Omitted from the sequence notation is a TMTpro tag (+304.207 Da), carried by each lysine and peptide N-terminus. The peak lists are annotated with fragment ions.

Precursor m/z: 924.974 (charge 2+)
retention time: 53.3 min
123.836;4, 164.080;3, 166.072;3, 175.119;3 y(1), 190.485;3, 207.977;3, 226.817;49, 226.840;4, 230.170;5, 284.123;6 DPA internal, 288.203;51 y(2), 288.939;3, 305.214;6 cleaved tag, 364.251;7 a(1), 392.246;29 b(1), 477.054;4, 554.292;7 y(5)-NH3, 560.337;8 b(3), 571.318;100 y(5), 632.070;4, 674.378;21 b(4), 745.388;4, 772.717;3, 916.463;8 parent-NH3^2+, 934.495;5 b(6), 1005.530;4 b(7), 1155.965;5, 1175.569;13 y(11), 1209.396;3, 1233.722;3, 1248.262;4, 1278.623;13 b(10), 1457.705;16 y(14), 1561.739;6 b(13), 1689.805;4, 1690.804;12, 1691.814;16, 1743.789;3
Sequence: SPANPYAGTDPADLR
How sure: confident
Mods: only the fixed ones
Molecular formula: C74[13C]7H126N20[15N]2O27
Calculated monoisotopic mass: 1847.9338 Da
Matched intensity: 68%
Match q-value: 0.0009
Source protein: Uncharacterized protein (Bd1177, Q6MNR1)
Protein's organism: Bdellovibrio bacteriovorus

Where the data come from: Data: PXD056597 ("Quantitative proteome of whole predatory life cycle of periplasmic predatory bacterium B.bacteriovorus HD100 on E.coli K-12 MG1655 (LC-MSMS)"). This sample is of Bdellovibrio bacteriovorus HD100 origin. The sample: strain: HD100 and K-12 MG1655; material: cell pellet; genotype: wild type; medium: Ca/HEPES buffer. Protein cleavage by trypsin. The experiment used Orbitrap Fusion Lumos as its mass spectrometer.